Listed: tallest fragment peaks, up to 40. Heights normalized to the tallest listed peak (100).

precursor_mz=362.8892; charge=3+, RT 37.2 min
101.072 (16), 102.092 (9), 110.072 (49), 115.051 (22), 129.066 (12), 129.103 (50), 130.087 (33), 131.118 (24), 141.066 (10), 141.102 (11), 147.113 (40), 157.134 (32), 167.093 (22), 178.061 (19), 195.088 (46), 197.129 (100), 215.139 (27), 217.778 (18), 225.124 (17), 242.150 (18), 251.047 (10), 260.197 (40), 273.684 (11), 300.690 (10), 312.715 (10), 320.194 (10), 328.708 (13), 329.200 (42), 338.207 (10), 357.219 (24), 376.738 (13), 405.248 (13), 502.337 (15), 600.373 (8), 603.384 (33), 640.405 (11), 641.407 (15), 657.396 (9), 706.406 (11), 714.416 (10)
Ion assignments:
147.113  y1
260.197  y2
502.337  y3
603.384  y4
129.103  y1-H2O
130.087  y1-NH3
714.416  y5-NH3
225.124  b2-H2O
338.207  b3-H2O
215.139  a2
357.219  precursor-NH3+++
101.072  imm. Q
Leading candidate: ELLQTK(gg)LK
Posterior probability: 75%
Other candidates: EIIQTK(gg)LK 20%
I/L variants: identical fragment masses.
Measured neutral mass: 1085.646 Da

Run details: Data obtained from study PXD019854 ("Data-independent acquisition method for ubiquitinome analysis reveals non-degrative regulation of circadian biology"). Biological source: Homo sapiens. The study develops a data-independent acquisition workflow for antibody-enriched diGly (ubiquitin remnant) peptides and applies it to TNF signaling and the circadian ubiquitinome in human cell lines. Sample details: strain: U2OS; material: cells; treatment: MG132 (proteasome inhibitor); dose: 10 µM; time: 4 h; medium: DMEM with 10% fetal bovine serum; extract: diGly (K-ε-GG) antibody enrichment; fraction: pool P2. The protein sample was treated with trypsin for digestion. Instrument and fragmentation method: Q Exactive, HCD.